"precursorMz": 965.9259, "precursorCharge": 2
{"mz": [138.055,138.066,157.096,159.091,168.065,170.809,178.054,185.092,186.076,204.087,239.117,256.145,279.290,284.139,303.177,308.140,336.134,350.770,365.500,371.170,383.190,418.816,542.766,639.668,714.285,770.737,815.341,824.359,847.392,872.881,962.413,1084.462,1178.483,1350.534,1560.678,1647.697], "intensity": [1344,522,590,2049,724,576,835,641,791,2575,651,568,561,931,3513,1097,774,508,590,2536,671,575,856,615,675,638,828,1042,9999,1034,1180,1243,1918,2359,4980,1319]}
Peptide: WPSPLGDSEDPSSTGDGAR (confidence 90%)
Modifications: none | Theoretical neutral mass: 1929.8341 Da | Error: +1.6 ppm | Matched intensity: 72% | Cleavages seen: 8 of 18 | From protein: Receptor-type tyrosine-protein phosphatase N2 (PTPRN2, Q92932) | Location: 288-306 | Species: Homo sapiens | Stretches of unproven order: P4-L5, G6-D7, S8-E9, P11-D16, G17-R19
Ions assigned:
mz,ion
847.392,y9
1560.678,y16
303.177,y3
371.170,b3
1350.534,y14
159.091,imm W
1178.483,y12
1647.697,y17
1084.462,b10
962.413,y10
824.359,y17(2+)
872.881,y18(2+)
284.139,b2
815.341,y17-18(2+)
383.190,int. PLGD
185.092,int. PS
157.096,int. PS-28
256.145,a2

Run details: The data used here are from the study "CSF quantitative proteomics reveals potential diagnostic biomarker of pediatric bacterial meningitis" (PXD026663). Species: Homo sapiens. Label-free proteomics of cerebrospinal fluid from children with bacterial meningitis, viral meningitis and non-infected hospital controls. The aim is to find proteins that distinguish bacterial meningitis from the other groups as diagnostic biomarkers. Sample conditions: material: cerebrospinal fluid. Enzyme used for proteolysis: trypsin. The instrument was Q Exactive. Where isotope peaks gave a fragment's charge, it was converted to its singly charged m/z.